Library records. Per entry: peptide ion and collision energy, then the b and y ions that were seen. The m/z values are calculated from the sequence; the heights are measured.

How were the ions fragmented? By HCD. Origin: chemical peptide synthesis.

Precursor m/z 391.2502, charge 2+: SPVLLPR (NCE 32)
(175.119 160) [y(1)]
(185.092 240) [b(2)]
(272.172 190) [y(2)]
(284.160 100) [b(3)]
(347.734 100) [y(6)²⁺]
(385.256 320) [y(3)]
(397.245 20) [b(4)]
(498.340 999) [y(4)]
(597.408 679) [y(5)]
(607.381 20) [b(6)]
(694.461 50) [y(6)]

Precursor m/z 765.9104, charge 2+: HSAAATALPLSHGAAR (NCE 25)
(225.098 333) [b(2)]
(296.135 111) [b(3)]
(367.172 222) [b(4)]
(438.210 333) [b(5)]
(539.257 111) [b(6)]
(610.294 222) [b(7)]
(653.865 111) [y(14)²⁺]
(697.381 222) [y(15)²⁺]
(723.378 666) [b(8)]
(808.442 999) [y(8)]
(921.526 333) [y(9)]
(992.564 222) [y(10)]
(1093.611 333) [y(11)]
(1164.648 222) [y(12)]
(1235.686 222) [y(13)]
(1306.723 222) [y(14)]

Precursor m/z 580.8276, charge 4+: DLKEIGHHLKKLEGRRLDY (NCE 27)
(390.212 500) [y(6)²⁺]
(509.963 500) [y(12)³⁺]
(574.657 250) [y(14)³⁺]
(612.352 375) [y(15)³⁺]
(639.370 250) [y(10)²⁺]
(655.366 874) [y(16)³⁺]
(695.912 375) [y(11)²⁺]
(698.064 999) [y(17)³⁺]
(771.444 125) [b(13)²⁺]

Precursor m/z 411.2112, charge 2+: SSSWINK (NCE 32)
(147.113 200) [y(1)]
(175.071 400) [b(2)]
(261.156 999) [y(2)]
(280.663 20) [y(4)²⁺]
(324.179 20) [y(5)²⁺]
(374.240 579) [y(3)]
(448.183 10) [b(4)]
(560.319 370) [y(4)]
(647.351 589) [y(5)]
(734.383 160) [y(6)]

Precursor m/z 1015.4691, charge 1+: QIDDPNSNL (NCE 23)
(472.204 70) [b(4)]
(544.273 999) [y(5)]
(569.257 30) [b(5)]
(659.299 230) [y(6)]
(683.299 120) [b(6)]
(770.332 170) [b(7)]
(774.326 180) [y(7)]
(884.374 250) [b(8)]
(887.411 30) [y(8)]

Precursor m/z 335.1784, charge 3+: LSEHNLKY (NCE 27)
(182.081 400) [y(1)]
(201.123 20) [b(2)]
(310.176 110) [y(2)]
(337.685 300) [y(5)²⁺]
(402.206 40) [y(6)²⁺]
(423.260 40) [y(3)]
(445.722 999) [y(7)²⁺]
(537.303 90) [y(4)]
(581.268 360) [b(5)]
(674.362 160) [y(5)]

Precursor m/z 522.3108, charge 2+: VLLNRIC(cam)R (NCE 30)
(175.119 871) [y(1)]
(213.160 999) [b(2)]
(302.671 57) [y(4)²⁺]
(326.244 86) [b(3)]
(335.150 171) [y(2)]
(359.693 128) [y(5)²⁺]
(416.235 257) [y(6)²⁺]
(435.255 14) [b(7)²⁺]
(440.287 29) [b(4)]
(448.234 314) [y(3)]
(472.777 342) [y(7)²⁺]
(596.388 200) [b(5)]
(604.335 43) [y(4)]
(709.472 128) [b(6)]
(718.378 43) [y(5)]
(831.462 100) [y(6)]
(869.503 371) [b(7)]

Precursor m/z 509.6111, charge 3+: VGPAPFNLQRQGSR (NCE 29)
(157.097 30) [b(2)]
(254.150 30) [b(3)]
(325.187 10) [b(4)]
(479.762 30) [y(8)²⁺]
(553.297 50) [y(9)²⁺]
(601.823 999) [y(10)²⁺]
(637.342 220) [y(11)²⁺]
(685.868 200) [y(12)²⁺]
(714.379 360) [y(13)²⁺]

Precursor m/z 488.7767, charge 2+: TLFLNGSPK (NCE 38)
(147.113 190) [y(1)]
(215.139 410) [b(2)]
(244.166 999) [y(2)]
(331.198 150) [y(3)]
(362.207 40) [b(3)]
(388.219 120) [y(4)]
(502.262 350) [y(5)]
(615.346 340) [y(6)]
(762.414 509) [y(7)]
(875.499 20) [y(8)]

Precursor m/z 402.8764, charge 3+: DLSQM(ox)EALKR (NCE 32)
(175.119 742) [y(1)]
(229.118 342) [b(2)]
(244.171 71) [y(4)²⁺]
(303.214 414) [y(2)]
(308.692 57) [y(5)²⁺]
(316.150 14) [b(3)]
(382.210 342) [y(6)²⁺]
(416.298 514) [y(3)]
(446.239 114) [y(7)²⁺]
(487.335 842) [y(4)]
(489.755 757) [y(8)²⁺]
(616.378 999) [y(5)]
(763.413 842) [y(6)]